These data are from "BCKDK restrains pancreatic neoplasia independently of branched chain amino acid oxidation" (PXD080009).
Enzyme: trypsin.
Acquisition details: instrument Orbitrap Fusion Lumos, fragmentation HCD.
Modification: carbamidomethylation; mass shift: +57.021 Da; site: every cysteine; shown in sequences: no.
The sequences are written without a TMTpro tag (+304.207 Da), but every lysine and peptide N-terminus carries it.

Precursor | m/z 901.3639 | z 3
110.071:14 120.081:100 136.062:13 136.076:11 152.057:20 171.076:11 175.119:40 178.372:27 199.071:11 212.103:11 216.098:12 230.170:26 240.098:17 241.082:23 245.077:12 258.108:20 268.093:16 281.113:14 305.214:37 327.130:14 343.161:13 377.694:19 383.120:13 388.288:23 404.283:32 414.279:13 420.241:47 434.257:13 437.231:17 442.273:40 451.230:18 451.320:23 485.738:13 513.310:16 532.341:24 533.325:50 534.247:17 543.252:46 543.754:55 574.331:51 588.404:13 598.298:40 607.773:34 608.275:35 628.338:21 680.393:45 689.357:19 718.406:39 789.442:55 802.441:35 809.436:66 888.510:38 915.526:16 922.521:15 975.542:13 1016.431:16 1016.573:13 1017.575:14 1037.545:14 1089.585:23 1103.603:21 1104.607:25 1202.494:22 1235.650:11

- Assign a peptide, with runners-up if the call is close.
  DLFELDS(ph)S(ph)EGEDSTDFFER
Confidence in the match: almost certain, 98%

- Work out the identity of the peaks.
  - 120.081: Imm-F
- 175.119: y1
- 305.214: cleaved tag
- 420.241: b1
- 451.230: y3
- 533.325: b2
- 598.298: y4
- 680.393: b3
- 809.436: b4
- 922.521: b5
- 1016.431: y8
- 1037.545: b6
- 1202.494: y10